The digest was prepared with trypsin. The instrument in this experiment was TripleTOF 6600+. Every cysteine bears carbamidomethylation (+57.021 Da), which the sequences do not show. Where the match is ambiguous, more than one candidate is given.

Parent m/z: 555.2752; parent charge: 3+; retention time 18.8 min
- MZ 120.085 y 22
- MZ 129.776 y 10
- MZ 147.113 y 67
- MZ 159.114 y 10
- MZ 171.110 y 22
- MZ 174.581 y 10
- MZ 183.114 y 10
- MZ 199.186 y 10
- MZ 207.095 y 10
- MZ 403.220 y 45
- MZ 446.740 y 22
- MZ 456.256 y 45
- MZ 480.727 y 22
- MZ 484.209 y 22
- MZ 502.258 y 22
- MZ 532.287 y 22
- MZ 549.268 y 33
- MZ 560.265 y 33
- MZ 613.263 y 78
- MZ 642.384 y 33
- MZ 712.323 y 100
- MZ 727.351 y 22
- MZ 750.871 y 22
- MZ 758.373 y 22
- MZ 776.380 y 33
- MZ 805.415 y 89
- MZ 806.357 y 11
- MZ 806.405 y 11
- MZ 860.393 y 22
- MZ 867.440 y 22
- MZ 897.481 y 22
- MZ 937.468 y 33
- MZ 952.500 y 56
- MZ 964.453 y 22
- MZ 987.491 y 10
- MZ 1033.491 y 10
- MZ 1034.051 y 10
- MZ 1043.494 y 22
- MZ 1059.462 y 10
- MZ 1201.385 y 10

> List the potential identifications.
RDPDEVFTTFTAHK, 0.99

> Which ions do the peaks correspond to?
712.323 = b6, 805.415 = y7, 613.263 = b5, 147.113 = y1, 952.500 = y8, 403.220 = y7^2, 456.256 = y4, 549.268 = p-H2O^3, 480.727 = b8^2, 484.209 = b4, 1043.494 = b9-H2O

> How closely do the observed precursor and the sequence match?
The error is +2.2 ppm relative to the theoretical m/z of 555.2740.

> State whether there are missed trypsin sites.
1, located after R1.